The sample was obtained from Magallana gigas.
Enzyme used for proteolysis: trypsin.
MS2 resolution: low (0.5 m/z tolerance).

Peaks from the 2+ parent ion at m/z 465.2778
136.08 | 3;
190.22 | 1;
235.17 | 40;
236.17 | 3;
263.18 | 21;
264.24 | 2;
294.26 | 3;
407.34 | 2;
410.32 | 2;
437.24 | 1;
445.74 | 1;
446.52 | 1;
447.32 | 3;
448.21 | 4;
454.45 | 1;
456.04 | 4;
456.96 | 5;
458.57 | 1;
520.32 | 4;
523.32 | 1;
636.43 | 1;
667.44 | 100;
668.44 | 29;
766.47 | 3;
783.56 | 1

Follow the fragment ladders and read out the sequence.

At charge 2+, a precursor m/z of 465.2778 gives a neutral mass of 928.541 Da.

The y ladder begins at 19.018 (water plus a proton) and is read from the C-terminus:
y2 294.26: +275.24 = perhaps C(+57.02) + D, or F + K/Q, or K/Q + M(+15.99) (order unknown)
y3 407.34: +113.08 = L/I
y4 520.32: +112.98 = L/I
y5 667.44: +147.12 = F
The whole peptide (MH+) lies 262.11 above the last y ion, matching perhaps D + F, or D + M(+15.99), or M + M, or V + Y (order unknown)

b series | from N-terminus | start H+ (1.007):
b2 263.18: +262.17 = perhaps D + F, or D + M(+15.99), or M + M, or V + Y (order unknown)
b3 410.32: +147.14 = F
b4 523.32: +113.00 = L/I
b5 636.43: +113.11 = L/I
b6 783.56: +147.13 = F
Gap from the last b ion to MH+ - H2O: 127.98 = K/Q

The steps fix [262.17]FLLF(K/Q), where a mass stands for residues that they leave open. L stands for leucine or isoleucine, which have the same mass.

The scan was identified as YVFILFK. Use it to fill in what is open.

YV accounts for the 262.17 gap (calc. 262.132).
The whole peptide comes to 928.542 Da, against 928.541 measured.

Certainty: confident, 99%
Assigned peaks:
y(2)	294.26
y(3)	407.34
y(4)	520.32
y(5)	667.44
b(2)	263.18
b(3)	410.32
b(4)	523.32
b(5)	636.43
b(6)	783.56
a(2)	235.17
y(5) 13C	668.44